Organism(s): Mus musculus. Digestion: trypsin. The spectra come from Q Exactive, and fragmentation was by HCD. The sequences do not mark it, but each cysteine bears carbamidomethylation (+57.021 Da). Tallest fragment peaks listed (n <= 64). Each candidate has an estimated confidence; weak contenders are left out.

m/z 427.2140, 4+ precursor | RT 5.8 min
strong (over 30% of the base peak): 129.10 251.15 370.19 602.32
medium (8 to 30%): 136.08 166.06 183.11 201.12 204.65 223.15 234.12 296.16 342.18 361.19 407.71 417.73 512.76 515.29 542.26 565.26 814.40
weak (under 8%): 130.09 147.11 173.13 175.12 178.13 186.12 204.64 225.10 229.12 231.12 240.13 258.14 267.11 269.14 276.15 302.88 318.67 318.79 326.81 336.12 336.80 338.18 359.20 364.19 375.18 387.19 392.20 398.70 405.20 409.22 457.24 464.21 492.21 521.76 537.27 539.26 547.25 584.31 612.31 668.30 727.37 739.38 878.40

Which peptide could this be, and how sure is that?
* TKDGYVEVSGKHEEK (prob. 99%)

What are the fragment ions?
{"129.10": "y1-H2O", "407.71": "y7++", "136.08": "imm Y", "814.40": "y7", "512.76": "y9-H2O++", "542.26": "y4", "565.26": "b5", "130.09": "y1-NH3", "457.24": "y8++", "147.11": "y1", "258.14": "y2-H2O", "727.37": "y6", "521.76": "y9++", "276.15": "y2", "336.12": "int DGY", "405.20": "y3", "387.19": "y3-H2O", "547.25": "b5-H2O", "398.70": "y7-H2O++", "537.27": "a5", "364.19": "y6++", "464.21": "int KDGY"}

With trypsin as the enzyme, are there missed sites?
Yes, 2; the enzyme did not cut after K2 and K11.

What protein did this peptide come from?
Heat shock protein beta-8 (Hspb8, Q9JK92), residues 114 to 128.